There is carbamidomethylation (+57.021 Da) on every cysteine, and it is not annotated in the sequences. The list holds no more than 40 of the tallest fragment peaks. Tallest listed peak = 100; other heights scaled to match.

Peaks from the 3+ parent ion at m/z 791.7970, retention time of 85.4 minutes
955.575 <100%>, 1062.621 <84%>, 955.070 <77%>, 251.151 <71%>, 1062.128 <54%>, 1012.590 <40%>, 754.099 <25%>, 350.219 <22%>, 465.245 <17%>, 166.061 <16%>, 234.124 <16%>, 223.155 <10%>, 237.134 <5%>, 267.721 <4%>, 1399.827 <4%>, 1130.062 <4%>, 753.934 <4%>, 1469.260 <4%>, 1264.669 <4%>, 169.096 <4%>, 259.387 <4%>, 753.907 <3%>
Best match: LHVDPENFRLLGNVLVVVLAR
Certainty: 60%
Other contenders: something else 40%
Fragment annotation: 955.070 = y17^2 | 1012.590 = y18^2 | 1062.128 = y19^2 | 754.099 = y20^3 | 251.151 = b2 | 350.219 = b3 | 465.245 = b4 | 223.155 = a2 | 237.134 = int. HV | 955.575 = y17^2 M+1 | 1062.621 = y19^2 M+1

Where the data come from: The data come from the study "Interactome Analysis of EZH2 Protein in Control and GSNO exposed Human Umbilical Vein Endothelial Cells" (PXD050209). This one is from Homo sapiens. Protein cleavage by trypsin. Run on Orbitrap Exploris 240, fragmented with HCD.